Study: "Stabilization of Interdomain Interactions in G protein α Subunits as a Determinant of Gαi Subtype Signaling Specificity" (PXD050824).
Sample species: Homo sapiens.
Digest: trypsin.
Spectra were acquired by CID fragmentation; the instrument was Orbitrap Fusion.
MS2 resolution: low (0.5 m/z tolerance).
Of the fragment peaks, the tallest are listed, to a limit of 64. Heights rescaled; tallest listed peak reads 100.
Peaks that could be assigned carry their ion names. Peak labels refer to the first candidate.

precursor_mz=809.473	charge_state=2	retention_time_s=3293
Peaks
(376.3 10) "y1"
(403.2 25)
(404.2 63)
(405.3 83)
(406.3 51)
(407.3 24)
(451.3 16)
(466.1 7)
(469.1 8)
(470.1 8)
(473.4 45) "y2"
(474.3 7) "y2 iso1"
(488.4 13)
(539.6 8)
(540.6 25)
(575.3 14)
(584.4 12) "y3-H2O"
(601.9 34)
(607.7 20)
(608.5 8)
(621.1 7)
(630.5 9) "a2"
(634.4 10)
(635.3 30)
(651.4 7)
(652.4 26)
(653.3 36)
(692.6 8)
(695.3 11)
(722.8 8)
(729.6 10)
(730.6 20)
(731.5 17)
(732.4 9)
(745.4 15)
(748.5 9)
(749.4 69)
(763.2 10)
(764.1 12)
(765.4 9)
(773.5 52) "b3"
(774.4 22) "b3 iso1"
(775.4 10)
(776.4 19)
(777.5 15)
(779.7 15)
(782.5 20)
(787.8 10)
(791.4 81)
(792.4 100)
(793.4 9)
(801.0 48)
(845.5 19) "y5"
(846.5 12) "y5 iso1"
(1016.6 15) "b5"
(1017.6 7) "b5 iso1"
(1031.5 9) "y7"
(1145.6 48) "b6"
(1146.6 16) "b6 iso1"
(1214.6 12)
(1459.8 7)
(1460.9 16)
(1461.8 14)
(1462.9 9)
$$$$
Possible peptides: {"[TMT6plex]-K[TMT6plex]ADNEEPK[TMT6plex]": "99%"}
Theoretical neutral mass: 1616.9342 Da; Protein: Nuclear pore complex protein Nup153 (NUP153, P49790); Order not shown by the fragments: A2-D3, N4-E5